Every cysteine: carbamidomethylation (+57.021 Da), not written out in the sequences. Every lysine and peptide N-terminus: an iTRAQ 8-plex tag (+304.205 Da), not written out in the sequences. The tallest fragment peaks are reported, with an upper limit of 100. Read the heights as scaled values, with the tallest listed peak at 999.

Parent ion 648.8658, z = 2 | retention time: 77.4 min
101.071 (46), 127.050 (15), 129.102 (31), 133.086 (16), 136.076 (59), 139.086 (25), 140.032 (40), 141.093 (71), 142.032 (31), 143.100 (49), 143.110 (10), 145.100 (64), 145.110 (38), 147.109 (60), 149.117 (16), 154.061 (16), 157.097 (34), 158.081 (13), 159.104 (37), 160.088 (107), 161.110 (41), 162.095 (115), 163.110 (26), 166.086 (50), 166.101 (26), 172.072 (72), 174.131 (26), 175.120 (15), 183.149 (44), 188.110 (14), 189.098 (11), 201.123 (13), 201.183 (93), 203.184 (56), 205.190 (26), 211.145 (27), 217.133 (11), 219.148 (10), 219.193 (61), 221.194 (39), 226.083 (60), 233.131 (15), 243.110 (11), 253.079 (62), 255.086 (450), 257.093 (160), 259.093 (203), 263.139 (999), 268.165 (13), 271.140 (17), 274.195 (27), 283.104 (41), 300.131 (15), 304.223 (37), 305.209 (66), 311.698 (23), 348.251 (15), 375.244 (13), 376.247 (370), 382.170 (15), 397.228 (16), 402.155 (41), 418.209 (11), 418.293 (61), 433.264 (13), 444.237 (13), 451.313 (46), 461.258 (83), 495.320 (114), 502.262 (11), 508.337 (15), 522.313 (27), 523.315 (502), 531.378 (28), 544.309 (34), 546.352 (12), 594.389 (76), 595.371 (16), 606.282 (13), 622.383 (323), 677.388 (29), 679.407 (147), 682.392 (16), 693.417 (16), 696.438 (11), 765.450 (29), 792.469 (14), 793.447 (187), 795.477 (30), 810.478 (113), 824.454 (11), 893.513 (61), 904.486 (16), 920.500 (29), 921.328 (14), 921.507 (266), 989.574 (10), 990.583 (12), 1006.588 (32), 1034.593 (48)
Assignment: AFVGNQLPF, confident
Mods: only the fixed ones
Elemental formula: C55[13C]7H93N14[15N]O15
Calculated monoisotopic mass: 1295.7181 Da
Precursor error: -0.8 ppm
Measured neutral mass: 1295.717 Da
Cleavage: one end was not made by the enzyme
Peak labels: 101.071 (imm Q), 129.102 (VG-28 internal), 157.097 (VG internal), 166.086 (y1), 172.072 (GN internal), 183.149 (LP-28 internal), 211.145 (LP internal), 243.110 (NQ internal), 263.139 (y2), 271.140 (VGN internal), 300.131 (GNQ internal), 348.251 (a1), 376.247 (b1), 418.209 (FVGN internal), 495.320 (a2), 523.315 (b2), 594.389 (a3), 622.383 (b3), 679.407 (b4), 765.450 (a5), 793.447 (b5), 893.513 (a6), 904.486 (b6-17), 921.507 (b6), 1034.593 (b7)

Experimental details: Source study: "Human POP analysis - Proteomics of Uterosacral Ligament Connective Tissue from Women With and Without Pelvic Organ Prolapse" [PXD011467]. Sample origin: Homo sapiens. The sample: material: uterosacral ligament connective tissue. Digestion protease: trypsin. The mass spectrometer was Q Exactive.